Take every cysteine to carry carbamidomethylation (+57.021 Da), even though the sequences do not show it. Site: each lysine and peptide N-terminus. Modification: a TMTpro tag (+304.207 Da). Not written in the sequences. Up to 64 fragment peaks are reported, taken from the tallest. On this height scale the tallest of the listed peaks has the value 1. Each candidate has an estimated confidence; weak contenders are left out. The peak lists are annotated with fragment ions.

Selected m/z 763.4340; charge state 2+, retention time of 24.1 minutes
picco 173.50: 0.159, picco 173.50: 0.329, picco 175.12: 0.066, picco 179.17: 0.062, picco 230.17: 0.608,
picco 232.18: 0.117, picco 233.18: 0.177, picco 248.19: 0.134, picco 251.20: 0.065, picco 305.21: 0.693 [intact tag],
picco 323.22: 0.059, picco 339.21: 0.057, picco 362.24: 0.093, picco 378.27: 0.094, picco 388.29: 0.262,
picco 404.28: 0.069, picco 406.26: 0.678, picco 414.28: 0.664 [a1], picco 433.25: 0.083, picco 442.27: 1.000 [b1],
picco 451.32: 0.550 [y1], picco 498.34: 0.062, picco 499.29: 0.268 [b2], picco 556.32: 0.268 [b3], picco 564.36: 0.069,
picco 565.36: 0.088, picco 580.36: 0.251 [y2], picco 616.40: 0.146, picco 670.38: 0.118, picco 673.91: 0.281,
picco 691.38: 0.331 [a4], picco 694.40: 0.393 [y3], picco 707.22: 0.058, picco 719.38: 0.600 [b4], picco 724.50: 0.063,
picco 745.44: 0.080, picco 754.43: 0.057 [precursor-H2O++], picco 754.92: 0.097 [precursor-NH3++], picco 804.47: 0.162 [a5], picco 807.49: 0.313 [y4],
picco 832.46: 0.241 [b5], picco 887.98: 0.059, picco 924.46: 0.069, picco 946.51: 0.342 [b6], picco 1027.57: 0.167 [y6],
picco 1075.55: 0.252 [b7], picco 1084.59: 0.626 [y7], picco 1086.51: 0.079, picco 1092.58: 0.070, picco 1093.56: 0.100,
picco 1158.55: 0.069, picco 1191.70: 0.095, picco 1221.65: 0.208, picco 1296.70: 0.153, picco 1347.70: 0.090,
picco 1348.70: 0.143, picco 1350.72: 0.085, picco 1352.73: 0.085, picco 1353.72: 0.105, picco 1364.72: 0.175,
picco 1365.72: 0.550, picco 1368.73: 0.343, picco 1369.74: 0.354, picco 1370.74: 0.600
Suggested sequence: HGGYLNEK, probability 0.99
PTMs: only the fixed ones | Chemical formula: C56[13C]14H110N14[15N]4O19 | Error: -0.7 ppm | Bonds covered: 7 of 7 | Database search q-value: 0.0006 | From protein: SPARC-like protein 1 (Sparcl1, P24054) | Order taken from the database: none

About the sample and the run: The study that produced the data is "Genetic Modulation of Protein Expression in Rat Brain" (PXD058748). Sample species: Rattus norvegicus. Sample details: material: whole brain. The digest was prepared with trypsin. The spectra come from Orbitrap Fusion, and fragmentation was by HCD.